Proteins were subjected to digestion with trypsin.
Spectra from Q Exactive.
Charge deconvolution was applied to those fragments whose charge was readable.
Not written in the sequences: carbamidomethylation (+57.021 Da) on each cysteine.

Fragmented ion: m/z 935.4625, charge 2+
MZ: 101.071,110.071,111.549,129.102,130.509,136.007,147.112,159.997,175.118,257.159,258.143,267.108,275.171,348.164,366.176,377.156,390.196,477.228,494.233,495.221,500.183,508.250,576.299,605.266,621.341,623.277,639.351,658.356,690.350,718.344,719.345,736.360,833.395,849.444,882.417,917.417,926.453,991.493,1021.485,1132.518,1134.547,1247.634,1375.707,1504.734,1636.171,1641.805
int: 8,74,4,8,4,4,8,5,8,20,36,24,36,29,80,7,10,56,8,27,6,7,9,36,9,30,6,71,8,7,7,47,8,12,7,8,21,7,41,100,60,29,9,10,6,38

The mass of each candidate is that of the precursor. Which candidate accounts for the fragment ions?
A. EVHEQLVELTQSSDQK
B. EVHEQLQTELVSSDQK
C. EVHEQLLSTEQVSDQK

Candidate C: EVHEQLLSTEQVSDQK.

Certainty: 0.99
Peaks accounted for: y1 +K = 147.112, y2 +Q = 275.171, y3 +D = 390.196, y4 +S = 477.228, y5 +V = 576.299, y7 +EQ = 833.395, y9 +ST = 1021.485, y10 +L = 1134.547, y11 +L = 1247.634, y12 +Q = 1375.707, y13 +E = 1504.734, y14 +H = 1641.805, b3 +EVH = 366.176, b4 +E = 495.221, b5 +Q = 623.277, b6 +L = 736.360, b7 +L = 849.444, y1-H2O = 129.102, y2-H2O = 257.159, y2-NH3 = 258.143, y8-NH3 = 917.417, b3-H2O = 348.164, b5-H2O = 605.266, b6-H2O = 718.344, b6-NH3 = 719.345, precursor-H2O 2+ = 926.453, int HE = 267.108, int VHEQ = 494.233, int HEQL = 508.250, imm. Q = 101.071, imm. H = 110.071